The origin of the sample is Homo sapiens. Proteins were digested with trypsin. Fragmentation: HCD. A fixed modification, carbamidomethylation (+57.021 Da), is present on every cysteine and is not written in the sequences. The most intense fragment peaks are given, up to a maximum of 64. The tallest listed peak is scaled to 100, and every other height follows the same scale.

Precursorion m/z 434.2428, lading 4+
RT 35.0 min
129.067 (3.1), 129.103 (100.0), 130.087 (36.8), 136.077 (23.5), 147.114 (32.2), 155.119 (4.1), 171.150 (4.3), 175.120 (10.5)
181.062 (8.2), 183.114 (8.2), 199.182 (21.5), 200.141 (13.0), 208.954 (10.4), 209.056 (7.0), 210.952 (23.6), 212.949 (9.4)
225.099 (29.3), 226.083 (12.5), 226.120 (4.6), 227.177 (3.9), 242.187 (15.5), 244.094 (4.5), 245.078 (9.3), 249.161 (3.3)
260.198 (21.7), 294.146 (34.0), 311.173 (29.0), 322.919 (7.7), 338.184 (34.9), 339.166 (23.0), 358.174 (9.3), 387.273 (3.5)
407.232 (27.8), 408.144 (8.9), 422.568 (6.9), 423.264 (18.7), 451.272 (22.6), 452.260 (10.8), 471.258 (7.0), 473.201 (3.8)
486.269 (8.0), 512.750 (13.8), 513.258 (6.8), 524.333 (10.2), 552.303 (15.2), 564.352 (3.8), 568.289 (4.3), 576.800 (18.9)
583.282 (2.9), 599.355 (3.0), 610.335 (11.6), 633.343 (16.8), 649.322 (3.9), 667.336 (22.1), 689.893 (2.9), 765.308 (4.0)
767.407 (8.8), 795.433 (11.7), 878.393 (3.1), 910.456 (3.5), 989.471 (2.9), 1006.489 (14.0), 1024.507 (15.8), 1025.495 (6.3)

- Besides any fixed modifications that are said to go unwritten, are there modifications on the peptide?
  No, there is none to report.

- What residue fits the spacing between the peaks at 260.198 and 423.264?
  The gap is 163.066, which matches tyrosine (Y), residue mass 163.063.

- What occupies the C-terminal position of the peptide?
  K (lysine).

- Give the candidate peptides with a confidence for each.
  QNIILKNDKDEYLK
Certainty: 0.99

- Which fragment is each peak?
  129.10 = y1-H2O, 130.09 = y1-NH3, 136.08 = Imm-Y, 147.11 = y1, 199.18 = internal II-CO, 225.10 = b2-H2O, 226.08 = b2-NH3, 227.18 = internal II, 242.19 = y2-H2O, 245.08 = internal DE, 260.20 = y2, 338.18 = b3-H2O, 339.17 = b3-NH3, 358.17 = internal KND, 408.14 = internal DEY, 422.57 = y10+++, 423.26 = y3, 451.27 = b4-H2O, 452.26 = b4-NH3, 471.26 = internal LKND, 473.20 = internal NDKD, 486.27 = internal KNDK, 512.75 = y8++, 552.30 = y4, 564.35 = b5-H2O, 568.29 = y9-NH3++, 576.80 = y9++, 633.34 = y10++, 649.32 = y5-H2O, 667.34 = y5, 689.89 = y11++, 795.43 = y6, 910.46 = y7, 1006.49 = y8-H2O, 1024.51 = y8

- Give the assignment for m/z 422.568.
  The identity of the m/z 422.568 peak is y10+++: the last 10 residues (LKNDKDEYLK), charge 3+.